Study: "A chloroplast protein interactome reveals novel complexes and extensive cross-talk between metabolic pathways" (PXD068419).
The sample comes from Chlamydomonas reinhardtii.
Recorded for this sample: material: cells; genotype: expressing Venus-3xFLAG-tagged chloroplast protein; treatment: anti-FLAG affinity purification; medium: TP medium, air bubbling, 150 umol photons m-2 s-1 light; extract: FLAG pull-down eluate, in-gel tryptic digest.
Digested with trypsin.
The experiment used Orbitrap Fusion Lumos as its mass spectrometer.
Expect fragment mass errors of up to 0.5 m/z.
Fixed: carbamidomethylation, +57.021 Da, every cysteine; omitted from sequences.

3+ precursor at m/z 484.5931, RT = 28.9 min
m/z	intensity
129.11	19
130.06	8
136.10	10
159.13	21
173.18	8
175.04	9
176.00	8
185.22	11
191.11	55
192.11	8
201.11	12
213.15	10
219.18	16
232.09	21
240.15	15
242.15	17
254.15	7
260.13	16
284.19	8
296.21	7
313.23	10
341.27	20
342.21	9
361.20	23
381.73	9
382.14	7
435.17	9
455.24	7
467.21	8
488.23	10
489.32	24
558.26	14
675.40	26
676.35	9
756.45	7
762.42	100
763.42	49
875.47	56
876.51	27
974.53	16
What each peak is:
ion	m/z
imm(W)	159.13
y1	175.04
a2	191.11
b2-H2O	201.11
b2	219.18
y2	232.09
y3	361.20
y6 2+	381.73
y8 2+	488.23
y4	489.32
y5	675.40
y5 isotope	676.35
y6	762.42
y6 isotope	763.42
y7	875.47
y7 isotope	876.51
y8	974.53
Proposed peptide: AFTGTVISWKEGR
P(correct): 99%
Modified residues: none
Calculated monoisotopic mass: 1450.7569 Da
Precursor mass error: +0.4 ppm
Share of listed intensity explained: 66%
Cleavages seen: 9 of 12
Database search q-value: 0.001
Protein match: Chloroplast nucleosome assembly protein-like (cnapl, A2BCY1)
Residues: 232-244
Observed mass: 1450.757 Da